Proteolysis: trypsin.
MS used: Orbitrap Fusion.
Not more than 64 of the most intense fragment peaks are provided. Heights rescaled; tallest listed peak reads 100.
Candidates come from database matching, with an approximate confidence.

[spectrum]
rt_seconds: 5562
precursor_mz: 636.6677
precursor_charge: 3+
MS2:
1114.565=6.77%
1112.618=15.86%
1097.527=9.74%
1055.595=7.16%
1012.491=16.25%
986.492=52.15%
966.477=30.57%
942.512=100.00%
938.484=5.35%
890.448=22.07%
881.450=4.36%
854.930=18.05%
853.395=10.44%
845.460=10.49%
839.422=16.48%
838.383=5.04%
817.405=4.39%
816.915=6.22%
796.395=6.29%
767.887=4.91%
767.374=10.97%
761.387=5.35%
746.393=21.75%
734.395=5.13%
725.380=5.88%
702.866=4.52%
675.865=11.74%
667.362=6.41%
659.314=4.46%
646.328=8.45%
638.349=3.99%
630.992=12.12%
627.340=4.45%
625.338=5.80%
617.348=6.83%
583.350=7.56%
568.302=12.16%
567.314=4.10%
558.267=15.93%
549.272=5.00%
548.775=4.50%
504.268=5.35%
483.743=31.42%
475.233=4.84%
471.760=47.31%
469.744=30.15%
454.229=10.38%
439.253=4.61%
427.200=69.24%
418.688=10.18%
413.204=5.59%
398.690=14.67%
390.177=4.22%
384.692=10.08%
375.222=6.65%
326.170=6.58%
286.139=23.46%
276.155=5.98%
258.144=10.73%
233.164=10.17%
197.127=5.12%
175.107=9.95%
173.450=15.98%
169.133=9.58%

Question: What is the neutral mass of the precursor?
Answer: Subtract 1.00728 from the m/z and multiply the result by 3: 1906.981 Da.

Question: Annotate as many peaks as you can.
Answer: 276.16: y2 | 375.22: y3 | 504.27: y4 | 617.35: y5 | 746.39: y6 | 845.46: y7 | 942.51: y8 | 471.76: y8 2+ | 1055.60: y9 | 1112.62: y10 | 625.34: y11 2+ | 675.87: y12 2+ | 854.93: y15 2+ | 890.45: y16 2+ | 558.27: b5 | 659.31: b6 | 398.69: b7 2+ | 853.40: b8 | 427.20: b8 2+ | 966.48: b9 | 483.74: b9 2+ | 646.33: b12 2+ | 702.87: b13 2+ | 816.92: b15 2+ | 881.45: b16 2+ | 258.14: y2-H2O | 390.18: b7-NH3 2+ | 418.69: b8-NH3 2+ | 475.23: b9-NH3 2+ | 938.48: a9 | 630.99: parent-NH3 3+ | 169.13: int PV-CO | 197.13: int PV | 326.17: int PVE | 439.25: int LPVE | 667.36: int PVELEV

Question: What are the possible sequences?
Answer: KAGWDTHGLPVELEVEK [very strong, 99%]

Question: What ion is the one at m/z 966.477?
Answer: The peak at m/z 966.477 belongs to b9, i.e. the first 9 residues (KAGWDTHGL), charge 1+.

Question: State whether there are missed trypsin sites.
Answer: 1 in total, after K1.